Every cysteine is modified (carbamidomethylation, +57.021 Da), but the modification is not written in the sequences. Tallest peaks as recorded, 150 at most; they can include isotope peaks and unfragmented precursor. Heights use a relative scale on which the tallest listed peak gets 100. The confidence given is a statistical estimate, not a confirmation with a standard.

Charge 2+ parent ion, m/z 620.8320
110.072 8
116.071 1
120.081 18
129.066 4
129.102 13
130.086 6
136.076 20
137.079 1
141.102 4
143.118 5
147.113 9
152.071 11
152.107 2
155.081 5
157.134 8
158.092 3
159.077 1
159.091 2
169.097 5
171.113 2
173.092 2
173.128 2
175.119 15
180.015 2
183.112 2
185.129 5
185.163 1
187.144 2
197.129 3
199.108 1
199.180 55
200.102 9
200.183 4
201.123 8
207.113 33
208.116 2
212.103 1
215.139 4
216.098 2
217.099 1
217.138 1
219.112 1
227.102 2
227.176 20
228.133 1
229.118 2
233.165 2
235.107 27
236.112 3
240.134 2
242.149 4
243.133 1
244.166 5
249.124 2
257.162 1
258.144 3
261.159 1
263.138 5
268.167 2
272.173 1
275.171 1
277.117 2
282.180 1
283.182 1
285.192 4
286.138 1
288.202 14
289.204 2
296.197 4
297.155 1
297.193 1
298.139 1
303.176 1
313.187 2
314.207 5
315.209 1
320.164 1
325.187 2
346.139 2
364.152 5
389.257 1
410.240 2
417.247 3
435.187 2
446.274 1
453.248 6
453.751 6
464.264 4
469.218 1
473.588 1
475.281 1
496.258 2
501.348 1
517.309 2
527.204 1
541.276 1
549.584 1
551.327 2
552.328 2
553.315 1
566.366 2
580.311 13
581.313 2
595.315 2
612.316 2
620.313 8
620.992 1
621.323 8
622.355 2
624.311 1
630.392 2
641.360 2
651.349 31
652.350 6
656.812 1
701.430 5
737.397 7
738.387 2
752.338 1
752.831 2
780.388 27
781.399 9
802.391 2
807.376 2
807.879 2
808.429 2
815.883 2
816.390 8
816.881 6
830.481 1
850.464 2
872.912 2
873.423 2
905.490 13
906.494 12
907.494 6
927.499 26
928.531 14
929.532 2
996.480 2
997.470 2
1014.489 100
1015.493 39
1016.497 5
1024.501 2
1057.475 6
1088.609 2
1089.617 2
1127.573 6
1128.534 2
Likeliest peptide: LLSFEAYELR
How sure: firm, 99%
Modified residues: none
Chemical formula: C58H89N13O17
Calculated mass: 1239.6499 Da
Explained intensity: 57%
Bond coverage: 9 of 9
From protein: Kelch-like protein 33 (KLHL33, A6NCF5)
Protein positions: 432-441
Protein's organism: Homo sapiens
Stretches of unproven order: none
What each peak is:
y8	1014.489
a2	199.180
y8 isotope	1015.493
int SF-CO	207.113
y5	651.349
y6	780.388
int SF	235.107
b2	227.176
immonium Y	136.076
immonium F	120.081
y1	175.119
y2	288.202
y4	580.311
int LS	201.123
y9	1127.573
y5 isotope	652.350
b3	314.207
int SFE	364.152
y8 2nd isotope	1016.497
b3-H2O	296.197
a2 isotope	200.183
int EL-CO	215.139
y1-NH3	158.092
y3	417.247
int SF isotope	236.112
int FE-CO	249.124
int SFEA	435.187
y8-H2O	996.480
int SF-CO isotope	208.116
int FE	277.117
int LS-CO	173.128
y8-NH3	997.470
int SFE-H2O	346.139
precursor-NH3++	612.316
y2 isotope	289.204
int LS-H2O	183.112
y4 isotope	581.313
immonium Y isotope	137.079
int EL	243.133
int SF-H2O	217.099
b3 isotope	315.209

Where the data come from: The sample under study is from Homo sapiens. Fragmentation method: HCD.